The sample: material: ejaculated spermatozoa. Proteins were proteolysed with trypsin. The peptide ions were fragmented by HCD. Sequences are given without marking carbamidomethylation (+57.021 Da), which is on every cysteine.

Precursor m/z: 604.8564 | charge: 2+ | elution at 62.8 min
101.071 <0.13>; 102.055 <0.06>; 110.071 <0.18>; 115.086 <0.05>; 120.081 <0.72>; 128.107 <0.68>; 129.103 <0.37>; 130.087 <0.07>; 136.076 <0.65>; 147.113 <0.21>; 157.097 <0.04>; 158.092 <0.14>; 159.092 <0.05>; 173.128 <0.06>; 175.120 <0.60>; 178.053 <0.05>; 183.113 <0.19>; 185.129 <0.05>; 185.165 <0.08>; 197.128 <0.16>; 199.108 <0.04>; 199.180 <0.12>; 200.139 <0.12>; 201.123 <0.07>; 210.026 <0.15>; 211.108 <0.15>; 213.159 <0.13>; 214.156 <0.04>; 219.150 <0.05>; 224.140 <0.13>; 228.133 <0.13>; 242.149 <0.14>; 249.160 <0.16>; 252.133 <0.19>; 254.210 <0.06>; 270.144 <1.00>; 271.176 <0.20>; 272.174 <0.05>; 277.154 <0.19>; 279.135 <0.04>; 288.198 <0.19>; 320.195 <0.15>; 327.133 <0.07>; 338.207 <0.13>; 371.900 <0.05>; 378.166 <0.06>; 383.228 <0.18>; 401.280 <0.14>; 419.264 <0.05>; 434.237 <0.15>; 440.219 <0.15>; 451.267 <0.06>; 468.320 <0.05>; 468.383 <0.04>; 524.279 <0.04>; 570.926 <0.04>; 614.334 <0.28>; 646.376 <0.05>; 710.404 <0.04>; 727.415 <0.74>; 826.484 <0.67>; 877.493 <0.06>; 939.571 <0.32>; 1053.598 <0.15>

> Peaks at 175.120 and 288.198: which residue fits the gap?
The separation is 113.078, consistent with leucine or isoleucine (L/I) at residue mass 113.084.

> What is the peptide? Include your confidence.
[Acetyl]-LNLVIYYLR 99%

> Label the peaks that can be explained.
128.107  a1
136.076  imm. Y
158.092  y1-NH3
175.120  y1
185.165  int LV-CO
200.139  int NL-CO
213.159  int LV
228.133  int NL
242.149  a2
249.160  int IY-CO
252.133  b2-H2O
270.144  b2
271.176  y2-NH3
277.154  int IY
288.198  y2
327.133  int YY
383.228  b3
434.237  y3-NH3
440.219  int IYY
451.267  y3
614.334  y4
727.415  y5
826.484  y6
939.571  y7
1053.598  y8

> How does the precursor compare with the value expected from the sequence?
Theoretical m/z = 604.8555, thus error = +1.4 ppm.

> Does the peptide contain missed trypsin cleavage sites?
Count: 0.